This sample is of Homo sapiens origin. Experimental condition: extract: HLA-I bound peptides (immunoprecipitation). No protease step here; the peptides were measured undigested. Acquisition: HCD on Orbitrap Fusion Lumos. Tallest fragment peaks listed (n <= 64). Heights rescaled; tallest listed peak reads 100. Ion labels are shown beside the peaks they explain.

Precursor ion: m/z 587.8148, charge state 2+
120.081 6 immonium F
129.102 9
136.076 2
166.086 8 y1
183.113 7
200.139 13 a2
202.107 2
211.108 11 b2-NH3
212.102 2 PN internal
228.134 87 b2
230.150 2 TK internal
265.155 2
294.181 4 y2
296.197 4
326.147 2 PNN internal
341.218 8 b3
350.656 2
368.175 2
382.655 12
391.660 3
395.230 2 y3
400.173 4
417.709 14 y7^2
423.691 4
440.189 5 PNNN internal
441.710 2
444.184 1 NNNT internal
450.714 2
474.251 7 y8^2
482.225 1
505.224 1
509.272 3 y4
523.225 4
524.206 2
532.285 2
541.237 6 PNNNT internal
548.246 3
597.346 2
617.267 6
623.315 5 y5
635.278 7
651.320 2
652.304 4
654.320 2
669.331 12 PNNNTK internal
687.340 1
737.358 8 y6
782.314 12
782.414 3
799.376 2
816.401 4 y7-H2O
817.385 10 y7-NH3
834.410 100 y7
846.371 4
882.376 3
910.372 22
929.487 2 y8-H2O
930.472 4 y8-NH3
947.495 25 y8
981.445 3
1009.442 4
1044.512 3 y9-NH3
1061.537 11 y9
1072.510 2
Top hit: INLPNNNTKF
Conf.: 0.99
Competing matches: none found
Mods: none | Calculated monoisotopic mass: 1173.6142 Da | Share of listed intensity explained: 71% | Protein match: Carbamoyl-phosphate synthase [ammonia], mitochondrial (CPS1, P31327) | Taxon: Homo sapiens | Measured neutral mass: 1173.615 Da | Order taken from the database: none
Likely co-fragmented peptide: RFDESM(+15.99)QVF, 2+, precursor 587.76. Ions: y2 265.155, b4 548.246, b5 635.278, b6 782.314, b7 910.372, b8 1009.442